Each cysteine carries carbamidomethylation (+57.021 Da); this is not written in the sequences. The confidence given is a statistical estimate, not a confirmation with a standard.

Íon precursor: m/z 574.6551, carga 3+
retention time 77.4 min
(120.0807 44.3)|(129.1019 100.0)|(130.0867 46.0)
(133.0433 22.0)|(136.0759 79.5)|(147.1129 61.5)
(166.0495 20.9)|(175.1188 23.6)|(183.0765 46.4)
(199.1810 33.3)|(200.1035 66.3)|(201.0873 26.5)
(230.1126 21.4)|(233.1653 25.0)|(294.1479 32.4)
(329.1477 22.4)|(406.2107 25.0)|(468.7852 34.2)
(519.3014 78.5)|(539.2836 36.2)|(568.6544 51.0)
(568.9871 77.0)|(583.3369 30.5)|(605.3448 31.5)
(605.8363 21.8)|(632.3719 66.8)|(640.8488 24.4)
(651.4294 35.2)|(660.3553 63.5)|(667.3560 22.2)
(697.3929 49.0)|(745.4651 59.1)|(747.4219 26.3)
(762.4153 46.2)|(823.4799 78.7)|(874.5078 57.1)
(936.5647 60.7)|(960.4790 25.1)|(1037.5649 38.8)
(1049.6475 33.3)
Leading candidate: AQEALCIIGDHLLLR
Estimated confidence: good, 90%
Competing matches: none
Modified residues: only the fixed ones
Chemical formula: C75H128N22O22S
Mass error: +8.1 ppm
Share of listed intensity explained: 33%
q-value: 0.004
Neutral mass: 1720.943 Da
Order not fixed by the main ion series: A1-Q2, A4-L5, G9-D10, H11-L14
Annotated peaks:
| m/z | ion |
|---|---|
| 823.48 | y7 |
| 568.99 | precursor-H2O^3 isotope |
| 200.10 | b2 |
| 936.56 | y8 |
| 568.65 | precursor-H2O^3 |
| 183.08 | b2-NH3 |
| 651.43 | y5 |
| 468.79 | y8^2 |
| 1049.65 | y9 |
| 605.34 | y10^2 |
| 175.12 | y1 |
| 329.15 | b3 |
| 133.04 | immonium C(cam) |
Further peaks fit a co-eluting peptide: QTVLDKYELLLQMK, charge 3, m/z 574.66; its peaks: y1 147.11, b2 230.11, y3 406.21, y6 745.47, y7 874.51, y8 1037.56

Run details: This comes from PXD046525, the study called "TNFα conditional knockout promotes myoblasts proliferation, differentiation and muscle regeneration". Sampled organism(s): Mus musculus. Conditions of this sample: material: primary myoblasts; genotype: floxed control (Tnf flox); time: 2 days differentiation; extract: cytoplasmic protein fraction. Enzymatic digestion was performed using trypsin. MS2 spectra: HCD, acquired on Orbitrap Exploris 480.